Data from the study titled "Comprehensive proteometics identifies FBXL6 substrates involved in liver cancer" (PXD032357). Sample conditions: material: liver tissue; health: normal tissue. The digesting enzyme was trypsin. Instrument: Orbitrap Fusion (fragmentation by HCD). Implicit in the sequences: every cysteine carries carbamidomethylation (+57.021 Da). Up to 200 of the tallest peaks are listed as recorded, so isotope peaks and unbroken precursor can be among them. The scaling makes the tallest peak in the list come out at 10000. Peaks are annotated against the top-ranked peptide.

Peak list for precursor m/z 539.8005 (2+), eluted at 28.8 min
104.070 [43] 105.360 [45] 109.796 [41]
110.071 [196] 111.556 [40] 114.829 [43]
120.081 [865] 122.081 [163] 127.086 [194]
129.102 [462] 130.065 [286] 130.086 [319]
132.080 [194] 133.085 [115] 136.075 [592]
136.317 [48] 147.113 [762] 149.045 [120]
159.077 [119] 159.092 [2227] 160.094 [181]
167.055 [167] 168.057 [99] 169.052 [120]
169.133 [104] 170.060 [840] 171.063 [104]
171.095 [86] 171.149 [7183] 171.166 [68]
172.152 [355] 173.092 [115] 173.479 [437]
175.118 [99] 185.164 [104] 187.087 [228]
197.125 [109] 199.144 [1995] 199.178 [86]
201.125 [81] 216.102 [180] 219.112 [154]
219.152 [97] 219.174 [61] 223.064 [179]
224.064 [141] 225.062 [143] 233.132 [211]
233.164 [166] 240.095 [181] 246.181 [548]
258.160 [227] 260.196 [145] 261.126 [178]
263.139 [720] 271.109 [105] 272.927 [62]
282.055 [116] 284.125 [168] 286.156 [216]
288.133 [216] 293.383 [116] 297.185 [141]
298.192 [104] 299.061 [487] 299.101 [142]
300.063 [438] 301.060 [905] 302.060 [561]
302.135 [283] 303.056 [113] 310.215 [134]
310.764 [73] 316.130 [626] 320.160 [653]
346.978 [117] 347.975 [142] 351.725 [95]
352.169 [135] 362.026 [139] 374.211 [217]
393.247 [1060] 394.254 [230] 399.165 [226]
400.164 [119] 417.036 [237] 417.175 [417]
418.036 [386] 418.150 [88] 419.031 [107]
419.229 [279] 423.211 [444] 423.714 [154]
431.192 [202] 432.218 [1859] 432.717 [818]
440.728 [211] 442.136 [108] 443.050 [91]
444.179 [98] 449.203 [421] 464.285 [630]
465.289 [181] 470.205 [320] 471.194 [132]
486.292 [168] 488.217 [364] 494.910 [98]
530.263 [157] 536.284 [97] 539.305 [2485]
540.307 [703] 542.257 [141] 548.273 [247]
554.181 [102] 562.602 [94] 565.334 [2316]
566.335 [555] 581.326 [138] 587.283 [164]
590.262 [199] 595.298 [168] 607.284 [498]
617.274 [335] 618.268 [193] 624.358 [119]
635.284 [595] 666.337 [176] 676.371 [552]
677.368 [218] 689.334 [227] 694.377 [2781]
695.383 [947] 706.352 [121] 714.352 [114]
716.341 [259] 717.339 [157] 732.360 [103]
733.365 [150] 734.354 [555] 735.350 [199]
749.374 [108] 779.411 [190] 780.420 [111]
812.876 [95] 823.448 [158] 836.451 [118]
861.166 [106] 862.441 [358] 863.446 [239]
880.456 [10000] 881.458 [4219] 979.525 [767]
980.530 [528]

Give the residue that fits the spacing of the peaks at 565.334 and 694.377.
The gap amounts to 129.043; the matching residue is glutamate (E) at residue mass 129.043.

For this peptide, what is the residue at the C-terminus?
Lysine, written K.

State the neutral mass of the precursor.
In daltons, 1077.586, from (m/z − 1.00728) × 2.

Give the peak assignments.
120.081,immonium F
129.102,y1-H2O
130.086,y1-NH3
147.113,y1
159.092,immonium W
160.094,immonium W M+1
171.149,a2
172.152,a2 M+1
173.092,int(TA)
199.144,b2
219.112,int(AF)
246.181,y2
258.160,int(VW-CO)
284.125,int(ETA-H2O)
286.156,int(VW)
288.133,int(WE-CO)
302.135,int(ETA)
316.130,int(WE)
320.160,int(TAF)
393.247,y3
394.254,y3 M+1
399.165,int(WET-H2O)
417.175,int(WET)
419.229,int(TAFV)
432.218,y7-NH3^2
432.717,y7-NH3^2 M+1
440.728,y7^2
449.203,int(ETAF)
464.285,y4
465.289,y4 M+1
488.217,int(WETA)
565.334,y5
566.335,y5 M+1
676.371,y6-H2O
677.368,y6-H2O M+1
694.377,y6
695.383,y6 M+1
862.441,y7-H2O
863.446,y7-H2O M+1
880.456,y7
881.458,y7 M+1
979.525,y8
980.530,y8 M+1

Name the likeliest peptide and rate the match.
VVWETAFVK (99%)

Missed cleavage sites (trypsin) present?
None.

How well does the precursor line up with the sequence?
From the calculated m/z, 539.8002, an error of +0.5 ppm follows.

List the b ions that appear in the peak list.
b2.

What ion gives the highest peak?
The m/z 880.456 peak is y7, meaning the last 7 residues (WETAFVK), charge 1+.